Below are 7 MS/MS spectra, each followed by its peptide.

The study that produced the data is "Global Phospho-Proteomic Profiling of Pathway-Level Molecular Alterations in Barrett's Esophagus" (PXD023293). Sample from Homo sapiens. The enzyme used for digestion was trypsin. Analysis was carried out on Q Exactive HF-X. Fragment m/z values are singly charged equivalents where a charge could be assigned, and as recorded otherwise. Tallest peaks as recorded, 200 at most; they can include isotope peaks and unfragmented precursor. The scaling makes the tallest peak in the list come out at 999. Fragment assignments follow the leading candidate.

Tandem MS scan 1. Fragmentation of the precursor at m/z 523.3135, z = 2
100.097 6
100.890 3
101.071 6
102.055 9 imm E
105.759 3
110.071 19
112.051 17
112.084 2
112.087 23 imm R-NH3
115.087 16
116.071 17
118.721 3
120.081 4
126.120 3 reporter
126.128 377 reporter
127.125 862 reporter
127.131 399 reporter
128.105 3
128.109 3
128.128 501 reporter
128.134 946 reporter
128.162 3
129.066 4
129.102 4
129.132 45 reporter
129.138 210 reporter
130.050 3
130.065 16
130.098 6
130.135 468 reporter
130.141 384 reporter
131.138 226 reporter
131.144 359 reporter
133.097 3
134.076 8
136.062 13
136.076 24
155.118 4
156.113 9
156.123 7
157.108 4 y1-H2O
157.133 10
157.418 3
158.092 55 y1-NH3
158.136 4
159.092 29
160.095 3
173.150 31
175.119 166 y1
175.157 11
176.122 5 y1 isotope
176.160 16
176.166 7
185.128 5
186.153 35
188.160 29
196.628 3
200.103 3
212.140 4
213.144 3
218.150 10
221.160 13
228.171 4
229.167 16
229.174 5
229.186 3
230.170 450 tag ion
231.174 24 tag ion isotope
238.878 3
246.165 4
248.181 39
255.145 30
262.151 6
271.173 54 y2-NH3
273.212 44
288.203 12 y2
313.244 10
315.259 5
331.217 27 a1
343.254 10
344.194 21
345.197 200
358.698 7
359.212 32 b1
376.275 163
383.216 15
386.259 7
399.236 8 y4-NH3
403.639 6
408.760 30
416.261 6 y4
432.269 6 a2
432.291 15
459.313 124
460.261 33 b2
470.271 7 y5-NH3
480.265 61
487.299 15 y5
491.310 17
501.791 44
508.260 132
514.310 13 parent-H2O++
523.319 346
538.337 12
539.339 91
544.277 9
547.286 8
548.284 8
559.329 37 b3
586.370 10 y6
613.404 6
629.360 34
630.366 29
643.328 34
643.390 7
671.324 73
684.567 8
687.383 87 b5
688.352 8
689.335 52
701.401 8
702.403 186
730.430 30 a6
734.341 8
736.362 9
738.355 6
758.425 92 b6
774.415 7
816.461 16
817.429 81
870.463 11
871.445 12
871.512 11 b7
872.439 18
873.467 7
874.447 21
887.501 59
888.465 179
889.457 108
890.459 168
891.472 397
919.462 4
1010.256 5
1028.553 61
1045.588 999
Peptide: (+229.16)-ETVAGALR [fairly high]
Precursor error: -0.6 ppm; Share of listed intensity explained: 57%; Cleavages seen: 7 of 7; Order not fixed by the main ion series: none

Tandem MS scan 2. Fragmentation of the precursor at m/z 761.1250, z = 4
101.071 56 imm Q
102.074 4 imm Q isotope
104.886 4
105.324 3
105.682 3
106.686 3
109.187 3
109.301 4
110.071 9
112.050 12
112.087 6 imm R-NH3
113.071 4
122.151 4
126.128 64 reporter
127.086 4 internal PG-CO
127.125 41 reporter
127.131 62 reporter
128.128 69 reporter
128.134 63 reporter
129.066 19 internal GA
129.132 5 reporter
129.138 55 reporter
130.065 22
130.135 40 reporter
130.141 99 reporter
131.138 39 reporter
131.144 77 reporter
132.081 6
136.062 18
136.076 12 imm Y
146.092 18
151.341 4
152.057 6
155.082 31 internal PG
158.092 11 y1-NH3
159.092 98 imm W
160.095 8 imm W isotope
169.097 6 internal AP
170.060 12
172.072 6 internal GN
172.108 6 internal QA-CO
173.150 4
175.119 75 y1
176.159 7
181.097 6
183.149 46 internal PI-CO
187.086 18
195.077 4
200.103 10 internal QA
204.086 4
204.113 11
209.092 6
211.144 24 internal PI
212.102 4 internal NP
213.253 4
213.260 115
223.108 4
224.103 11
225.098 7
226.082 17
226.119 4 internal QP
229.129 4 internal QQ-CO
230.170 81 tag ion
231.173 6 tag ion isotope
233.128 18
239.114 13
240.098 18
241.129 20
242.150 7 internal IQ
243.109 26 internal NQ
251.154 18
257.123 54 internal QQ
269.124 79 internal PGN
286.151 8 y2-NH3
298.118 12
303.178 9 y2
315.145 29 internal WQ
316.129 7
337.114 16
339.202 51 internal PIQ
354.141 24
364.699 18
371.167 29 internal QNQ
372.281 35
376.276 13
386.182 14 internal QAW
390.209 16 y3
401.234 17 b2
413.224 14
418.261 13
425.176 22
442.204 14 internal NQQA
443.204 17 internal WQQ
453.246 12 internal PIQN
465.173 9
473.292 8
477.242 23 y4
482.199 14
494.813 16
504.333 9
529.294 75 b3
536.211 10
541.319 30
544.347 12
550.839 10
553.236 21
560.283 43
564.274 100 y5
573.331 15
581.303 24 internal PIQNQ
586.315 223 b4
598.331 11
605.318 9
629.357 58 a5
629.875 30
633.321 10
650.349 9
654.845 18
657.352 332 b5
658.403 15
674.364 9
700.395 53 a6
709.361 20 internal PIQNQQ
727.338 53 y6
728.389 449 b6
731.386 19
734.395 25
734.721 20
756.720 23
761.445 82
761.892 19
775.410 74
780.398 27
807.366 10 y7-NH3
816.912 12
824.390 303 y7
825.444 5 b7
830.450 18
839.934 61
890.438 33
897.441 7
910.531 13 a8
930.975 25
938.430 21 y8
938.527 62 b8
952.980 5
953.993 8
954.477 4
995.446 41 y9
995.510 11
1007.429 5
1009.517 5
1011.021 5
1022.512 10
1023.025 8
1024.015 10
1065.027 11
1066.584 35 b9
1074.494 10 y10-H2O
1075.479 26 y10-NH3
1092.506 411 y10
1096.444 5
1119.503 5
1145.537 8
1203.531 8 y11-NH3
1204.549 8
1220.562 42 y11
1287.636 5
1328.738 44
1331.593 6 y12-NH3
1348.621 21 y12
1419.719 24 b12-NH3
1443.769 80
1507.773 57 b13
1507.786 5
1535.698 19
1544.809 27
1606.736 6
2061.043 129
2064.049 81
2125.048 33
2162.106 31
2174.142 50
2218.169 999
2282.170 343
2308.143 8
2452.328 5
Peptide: (+229.16)-GNQGAAPIQNQQAWQQPGNPYSSSQR [high]
Precursor error: +0.2 ppm; Share of listed intensity explained: 55%; Cleavages seen: 21 of 25; Order not fixed by the main ion series: G1-N2, N10-A13

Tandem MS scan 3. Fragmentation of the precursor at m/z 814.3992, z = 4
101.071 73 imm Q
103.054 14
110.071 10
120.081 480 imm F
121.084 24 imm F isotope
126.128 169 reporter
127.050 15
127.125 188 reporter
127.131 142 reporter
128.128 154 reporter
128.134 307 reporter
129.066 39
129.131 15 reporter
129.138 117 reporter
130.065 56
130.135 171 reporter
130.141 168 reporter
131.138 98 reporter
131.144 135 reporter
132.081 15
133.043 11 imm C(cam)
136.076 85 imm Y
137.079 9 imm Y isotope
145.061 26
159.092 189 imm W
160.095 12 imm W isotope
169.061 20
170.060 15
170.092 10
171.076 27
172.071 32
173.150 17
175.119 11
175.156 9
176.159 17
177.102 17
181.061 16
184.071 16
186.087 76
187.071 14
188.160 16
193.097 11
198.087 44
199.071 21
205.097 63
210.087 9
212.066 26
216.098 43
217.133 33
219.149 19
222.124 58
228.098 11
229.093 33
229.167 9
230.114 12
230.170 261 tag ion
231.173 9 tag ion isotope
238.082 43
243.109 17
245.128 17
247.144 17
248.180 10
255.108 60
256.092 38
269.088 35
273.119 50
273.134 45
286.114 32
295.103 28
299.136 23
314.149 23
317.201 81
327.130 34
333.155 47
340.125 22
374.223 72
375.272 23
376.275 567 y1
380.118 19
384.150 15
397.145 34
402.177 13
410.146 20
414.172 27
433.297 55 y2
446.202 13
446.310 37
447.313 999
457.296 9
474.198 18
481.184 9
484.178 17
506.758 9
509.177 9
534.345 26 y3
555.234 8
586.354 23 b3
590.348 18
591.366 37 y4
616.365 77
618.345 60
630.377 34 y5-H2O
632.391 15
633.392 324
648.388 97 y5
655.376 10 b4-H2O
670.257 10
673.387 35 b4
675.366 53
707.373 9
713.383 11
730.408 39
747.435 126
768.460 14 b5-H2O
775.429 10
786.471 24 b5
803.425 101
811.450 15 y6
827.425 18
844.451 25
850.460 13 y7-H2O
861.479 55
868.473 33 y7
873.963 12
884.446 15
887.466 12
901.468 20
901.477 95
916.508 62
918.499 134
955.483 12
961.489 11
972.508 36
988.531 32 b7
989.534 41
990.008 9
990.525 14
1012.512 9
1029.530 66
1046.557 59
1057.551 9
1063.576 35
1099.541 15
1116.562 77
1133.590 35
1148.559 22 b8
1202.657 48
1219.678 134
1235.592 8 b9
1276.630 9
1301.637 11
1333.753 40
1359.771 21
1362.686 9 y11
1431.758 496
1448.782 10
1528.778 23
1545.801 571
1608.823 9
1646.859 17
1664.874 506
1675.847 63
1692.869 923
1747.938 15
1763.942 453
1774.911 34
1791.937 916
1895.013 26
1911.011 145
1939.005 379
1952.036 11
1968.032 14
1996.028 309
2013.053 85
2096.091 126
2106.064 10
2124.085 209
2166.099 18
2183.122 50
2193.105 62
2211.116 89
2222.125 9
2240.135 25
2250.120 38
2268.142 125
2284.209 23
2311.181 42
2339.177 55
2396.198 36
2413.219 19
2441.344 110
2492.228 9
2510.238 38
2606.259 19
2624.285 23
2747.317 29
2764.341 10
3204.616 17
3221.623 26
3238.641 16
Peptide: (+229.16)-IGWSLDSC(+57.02)STQLGEEPFSYGYGGTGK(+229.16) [fairly high]
Precursor error: +1.0 ppm; Share of listed intensity explained: 26%; Cleavages seen: 14 of 25; Order not fixed by the main ion series: I1-W3, D6-S7, T10-E15, P16-Y19

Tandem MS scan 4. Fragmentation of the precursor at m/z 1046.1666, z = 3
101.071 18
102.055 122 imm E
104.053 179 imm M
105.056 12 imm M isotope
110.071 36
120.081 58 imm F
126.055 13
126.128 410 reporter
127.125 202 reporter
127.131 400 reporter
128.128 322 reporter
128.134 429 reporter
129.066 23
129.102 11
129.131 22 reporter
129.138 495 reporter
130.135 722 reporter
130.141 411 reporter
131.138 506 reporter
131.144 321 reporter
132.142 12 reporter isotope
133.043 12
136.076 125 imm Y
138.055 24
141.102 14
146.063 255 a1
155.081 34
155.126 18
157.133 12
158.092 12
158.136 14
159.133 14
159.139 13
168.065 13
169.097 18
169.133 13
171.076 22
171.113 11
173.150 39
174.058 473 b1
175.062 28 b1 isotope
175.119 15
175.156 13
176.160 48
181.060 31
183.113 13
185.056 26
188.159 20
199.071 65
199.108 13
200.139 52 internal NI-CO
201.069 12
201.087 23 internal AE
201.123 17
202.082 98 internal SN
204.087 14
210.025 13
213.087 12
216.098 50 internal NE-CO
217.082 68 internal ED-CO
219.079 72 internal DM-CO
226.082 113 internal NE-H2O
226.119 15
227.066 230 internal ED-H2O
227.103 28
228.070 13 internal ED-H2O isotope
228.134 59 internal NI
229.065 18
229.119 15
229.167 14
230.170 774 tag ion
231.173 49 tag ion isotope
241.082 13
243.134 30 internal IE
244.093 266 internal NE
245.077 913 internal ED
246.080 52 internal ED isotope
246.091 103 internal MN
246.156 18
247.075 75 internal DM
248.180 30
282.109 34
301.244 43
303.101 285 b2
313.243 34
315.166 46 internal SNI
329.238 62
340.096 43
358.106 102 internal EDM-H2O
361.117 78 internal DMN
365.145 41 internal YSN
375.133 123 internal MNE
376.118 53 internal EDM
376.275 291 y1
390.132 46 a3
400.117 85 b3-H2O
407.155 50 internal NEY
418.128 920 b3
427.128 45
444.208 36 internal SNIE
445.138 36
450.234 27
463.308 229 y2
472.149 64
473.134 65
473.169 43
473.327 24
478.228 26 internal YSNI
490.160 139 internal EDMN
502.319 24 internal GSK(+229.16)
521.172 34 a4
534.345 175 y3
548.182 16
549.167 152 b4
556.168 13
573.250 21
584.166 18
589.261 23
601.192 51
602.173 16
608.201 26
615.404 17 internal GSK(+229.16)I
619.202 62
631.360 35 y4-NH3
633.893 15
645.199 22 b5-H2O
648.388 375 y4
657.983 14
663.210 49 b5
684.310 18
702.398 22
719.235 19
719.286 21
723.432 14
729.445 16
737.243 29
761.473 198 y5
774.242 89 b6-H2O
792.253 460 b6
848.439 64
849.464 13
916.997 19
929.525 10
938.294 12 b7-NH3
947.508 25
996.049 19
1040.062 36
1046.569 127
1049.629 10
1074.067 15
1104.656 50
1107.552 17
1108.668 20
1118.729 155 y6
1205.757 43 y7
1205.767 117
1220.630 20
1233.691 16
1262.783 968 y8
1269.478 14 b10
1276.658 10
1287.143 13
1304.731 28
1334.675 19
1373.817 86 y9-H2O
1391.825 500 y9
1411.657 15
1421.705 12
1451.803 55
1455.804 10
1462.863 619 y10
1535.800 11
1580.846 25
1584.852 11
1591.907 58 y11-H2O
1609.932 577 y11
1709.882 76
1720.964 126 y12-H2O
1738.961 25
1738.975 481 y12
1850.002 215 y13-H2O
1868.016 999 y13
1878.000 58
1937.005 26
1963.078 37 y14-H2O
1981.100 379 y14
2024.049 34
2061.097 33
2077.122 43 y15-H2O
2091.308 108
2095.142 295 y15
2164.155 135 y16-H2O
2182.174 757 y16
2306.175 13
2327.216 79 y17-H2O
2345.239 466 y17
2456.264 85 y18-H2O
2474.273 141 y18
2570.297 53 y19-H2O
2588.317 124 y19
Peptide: (+42.01)-MEDMNEYSNIEEFAEGSK(+229.16)INASK(+229.16) [high]
Precursor error: -0.1 ppm; Share of listed intensity explained: 87%; Cleavages seen: 22 of 22; Order not fixed by the main ion series: none

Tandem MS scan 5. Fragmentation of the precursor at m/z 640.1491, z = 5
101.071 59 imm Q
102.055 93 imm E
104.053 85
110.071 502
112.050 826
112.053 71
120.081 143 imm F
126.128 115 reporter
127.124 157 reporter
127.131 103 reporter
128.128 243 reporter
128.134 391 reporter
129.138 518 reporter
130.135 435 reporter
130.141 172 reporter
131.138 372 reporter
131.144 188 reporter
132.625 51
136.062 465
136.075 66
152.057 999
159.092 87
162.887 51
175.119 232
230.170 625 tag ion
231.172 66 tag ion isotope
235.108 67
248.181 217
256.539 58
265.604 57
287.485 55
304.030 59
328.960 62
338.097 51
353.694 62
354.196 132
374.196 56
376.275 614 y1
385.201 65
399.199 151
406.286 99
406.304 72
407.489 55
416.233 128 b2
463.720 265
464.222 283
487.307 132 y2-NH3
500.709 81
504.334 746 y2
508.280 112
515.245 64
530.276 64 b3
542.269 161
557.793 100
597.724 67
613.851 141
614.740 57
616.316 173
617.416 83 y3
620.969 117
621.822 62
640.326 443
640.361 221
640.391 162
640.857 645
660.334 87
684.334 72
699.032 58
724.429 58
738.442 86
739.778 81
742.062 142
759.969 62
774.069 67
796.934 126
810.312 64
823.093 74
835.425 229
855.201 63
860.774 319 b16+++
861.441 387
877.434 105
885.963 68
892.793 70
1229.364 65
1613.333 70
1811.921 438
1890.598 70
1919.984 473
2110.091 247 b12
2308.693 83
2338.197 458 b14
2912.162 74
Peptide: (+229.16)-DANSENC(+57.02)NK(+229.16)NK(+229.16)FLDQNLQK(+229.16) [fairly high]
Precursor error: -0.8 ppm; Share of listed intensity explained: 37%; Cleavages seen: 7 of 18; Order not fixed by the main ion series: D1-A2, S4-F12, L13-D14, Q15-N16

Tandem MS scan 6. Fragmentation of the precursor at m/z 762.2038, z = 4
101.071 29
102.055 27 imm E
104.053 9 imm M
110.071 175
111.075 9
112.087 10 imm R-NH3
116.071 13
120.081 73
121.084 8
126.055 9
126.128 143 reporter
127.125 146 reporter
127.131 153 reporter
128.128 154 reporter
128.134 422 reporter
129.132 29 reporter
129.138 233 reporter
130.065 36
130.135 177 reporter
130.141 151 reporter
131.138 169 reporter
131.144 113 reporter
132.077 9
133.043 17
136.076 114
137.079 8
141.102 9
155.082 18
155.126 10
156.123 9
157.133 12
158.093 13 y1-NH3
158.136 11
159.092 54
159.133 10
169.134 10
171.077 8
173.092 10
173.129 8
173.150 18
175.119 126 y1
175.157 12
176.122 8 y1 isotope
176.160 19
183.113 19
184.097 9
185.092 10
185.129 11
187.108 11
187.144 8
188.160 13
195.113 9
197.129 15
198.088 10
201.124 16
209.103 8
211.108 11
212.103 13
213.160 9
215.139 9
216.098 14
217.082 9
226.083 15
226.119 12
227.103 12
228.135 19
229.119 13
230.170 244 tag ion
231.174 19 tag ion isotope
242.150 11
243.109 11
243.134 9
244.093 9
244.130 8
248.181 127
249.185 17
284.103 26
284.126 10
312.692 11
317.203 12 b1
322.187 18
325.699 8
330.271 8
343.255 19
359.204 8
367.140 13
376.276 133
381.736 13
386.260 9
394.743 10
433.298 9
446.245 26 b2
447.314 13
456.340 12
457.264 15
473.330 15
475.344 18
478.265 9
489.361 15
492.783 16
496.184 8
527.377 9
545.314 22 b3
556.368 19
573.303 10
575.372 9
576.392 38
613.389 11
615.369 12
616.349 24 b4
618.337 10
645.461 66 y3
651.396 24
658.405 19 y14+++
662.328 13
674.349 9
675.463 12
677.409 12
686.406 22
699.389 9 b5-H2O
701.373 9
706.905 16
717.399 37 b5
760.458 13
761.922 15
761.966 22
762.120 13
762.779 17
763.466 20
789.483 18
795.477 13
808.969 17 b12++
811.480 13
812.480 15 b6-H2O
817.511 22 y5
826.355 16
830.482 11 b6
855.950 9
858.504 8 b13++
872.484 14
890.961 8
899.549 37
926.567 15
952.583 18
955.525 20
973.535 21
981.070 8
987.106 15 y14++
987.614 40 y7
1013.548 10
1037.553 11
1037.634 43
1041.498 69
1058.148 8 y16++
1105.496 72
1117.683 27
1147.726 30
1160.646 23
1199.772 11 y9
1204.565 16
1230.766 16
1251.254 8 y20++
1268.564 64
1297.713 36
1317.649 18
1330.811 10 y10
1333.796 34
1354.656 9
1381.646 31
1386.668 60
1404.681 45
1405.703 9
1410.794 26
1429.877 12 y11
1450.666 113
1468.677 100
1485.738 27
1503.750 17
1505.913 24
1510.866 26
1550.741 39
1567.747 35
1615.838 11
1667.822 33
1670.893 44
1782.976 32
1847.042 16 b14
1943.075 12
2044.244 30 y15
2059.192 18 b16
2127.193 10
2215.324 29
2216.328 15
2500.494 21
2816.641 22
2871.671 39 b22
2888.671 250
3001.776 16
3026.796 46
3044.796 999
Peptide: (+229.16)-SEVATLTAAGK(+229.16)EVMLVGIGDK(+229.16)IR [fairly high]
Precursor error: -0.5 ppm; Share of listed intensity explained: 38%; Cleavages seen: 16 of 22; Order not fixed by the main ion series: G10-E12, L15-V16, G17-I18, G19-D20, K21-I22

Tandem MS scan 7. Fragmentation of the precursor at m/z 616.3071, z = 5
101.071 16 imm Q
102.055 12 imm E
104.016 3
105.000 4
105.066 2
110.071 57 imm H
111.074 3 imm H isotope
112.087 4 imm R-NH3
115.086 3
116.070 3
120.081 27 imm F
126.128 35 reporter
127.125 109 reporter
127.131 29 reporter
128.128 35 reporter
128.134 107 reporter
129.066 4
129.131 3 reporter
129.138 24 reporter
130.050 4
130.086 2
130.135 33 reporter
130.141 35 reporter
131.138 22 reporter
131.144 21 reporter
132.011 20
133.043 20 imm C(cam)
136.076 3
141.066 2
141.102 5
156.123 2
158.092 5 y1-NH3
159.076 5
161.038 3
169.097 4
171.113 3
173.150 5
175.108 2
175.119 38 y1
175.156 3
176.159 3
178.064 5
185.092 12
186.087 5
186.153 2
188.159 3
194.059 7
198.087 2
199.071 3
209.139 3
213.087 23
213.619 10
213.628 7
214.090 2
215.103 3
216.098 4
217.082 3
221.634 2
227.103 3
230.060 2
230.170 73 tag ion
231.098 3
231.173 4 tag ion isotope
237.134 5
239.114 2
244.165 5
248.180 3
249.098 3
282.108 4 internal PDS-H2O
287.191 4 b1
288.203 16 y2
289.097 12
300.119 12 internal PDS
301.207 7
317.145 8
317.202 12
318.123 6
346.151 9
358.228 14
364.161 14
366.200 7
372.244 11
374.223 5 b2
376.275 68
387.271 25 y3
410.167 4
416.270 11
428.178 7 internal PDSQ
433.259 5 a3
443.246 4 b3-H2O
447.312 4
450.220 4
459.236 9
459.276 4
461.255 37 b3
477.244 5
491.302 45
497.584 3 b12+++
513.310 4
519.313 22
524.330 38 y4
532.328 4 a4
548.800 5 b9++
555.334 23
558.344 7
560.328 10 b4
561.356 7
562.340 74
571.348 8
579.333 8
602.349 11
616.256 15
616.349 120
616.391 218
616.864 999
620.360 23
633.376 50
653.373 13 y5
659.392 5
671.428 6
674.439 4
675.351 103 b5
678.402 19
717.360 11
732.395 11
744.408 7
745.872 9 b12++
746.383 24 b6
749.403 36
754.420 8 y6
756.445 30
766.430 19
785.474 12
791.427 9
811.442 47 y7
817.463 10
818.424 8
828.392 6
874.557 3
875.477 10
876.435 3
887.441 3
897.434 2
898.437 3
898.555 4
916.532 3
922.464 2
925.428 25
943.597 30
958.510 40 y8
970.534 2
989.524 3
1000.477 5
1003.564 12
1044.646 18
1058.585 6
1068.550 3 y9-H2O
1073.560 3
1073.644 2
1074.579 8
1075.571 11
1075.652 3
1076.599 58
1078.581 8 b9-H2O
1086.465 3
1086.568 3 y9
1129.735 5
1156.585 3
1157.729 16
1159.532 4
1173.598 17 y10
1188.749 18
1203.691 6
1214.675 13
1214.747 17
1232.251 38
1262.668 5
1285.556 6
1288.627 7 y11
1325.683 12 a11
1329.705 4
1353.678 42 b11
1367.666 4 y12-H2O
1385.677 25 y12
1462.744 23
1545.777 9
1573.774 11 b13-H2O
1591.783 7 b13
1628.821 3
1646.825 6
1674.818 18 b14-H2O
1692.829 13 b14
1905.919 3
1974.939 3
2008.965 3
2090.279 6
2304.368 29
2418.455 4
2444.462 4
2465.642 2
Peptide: (+229.16)-GSSVDAPPRPC(+57.02)HTTPDSQFGTEHVLR [high]
Precursor error: +0.1 ppm; Share of listed intensity explained: 33%; Cleavages seen: 22 of 25; Order not fixed by the main ion series: P7-R9, P10-C11